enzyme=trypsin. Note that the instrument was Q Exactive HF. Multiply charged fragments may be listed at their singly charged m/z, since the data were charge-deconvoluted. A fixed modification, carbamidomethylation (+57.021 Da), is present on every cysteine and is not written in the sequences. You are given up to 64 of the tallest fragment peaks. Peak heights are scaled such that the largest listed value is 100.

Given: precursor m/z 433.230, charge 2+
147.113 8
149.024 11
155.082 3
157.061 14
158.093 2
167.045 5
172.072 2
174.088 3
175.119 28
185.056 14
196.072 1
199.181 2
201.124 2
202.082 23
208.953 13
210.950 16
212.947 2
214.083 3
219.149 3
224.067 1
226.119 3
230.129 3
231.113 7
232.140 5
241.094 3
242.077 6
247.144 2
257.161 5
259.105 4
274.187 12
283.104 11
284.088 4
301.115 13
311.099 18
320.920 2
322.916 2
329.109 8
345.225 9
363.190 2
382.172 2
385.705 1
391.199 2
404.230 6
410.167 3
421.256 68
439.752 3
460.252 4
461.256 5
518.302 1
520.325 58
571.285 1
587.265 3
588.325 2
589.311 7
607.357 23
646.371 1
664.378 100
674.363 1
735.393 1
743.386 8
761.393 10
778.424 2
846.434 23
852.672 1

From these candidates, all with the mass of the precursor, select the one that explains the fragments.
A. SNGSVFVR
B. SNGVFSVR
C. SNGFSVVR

A, SNGSVFVR. Looking at matched b and y ions, we get 9 for A, 7 for B and 7 for C.

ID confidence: very high, 99%
Marked peaks:
- y6, 664.378
- y3, 421.256
- y4, 520.325
- y1, 175.119
- b2, 202.082
- y5, 607.357
- b2-NH3, 185.056
- y2, 274.187
- y7-NH3, 761.393
- b4-NH3, 329.109
- y3-NH3, 404.230
- b3-NH3, 242.077
- y2-NH3, 257.161
- b3, 259.105
- internal-VF-CO, 219.149
- a2, 174.088
- b3-H2O, 241.094
- y7, 778.424
- internal-GSVF, 391.199
- internal-VF, 247.144
- y1-NH3, 158.093
- internal-NG, 172.072
- y6-H2O, 646.371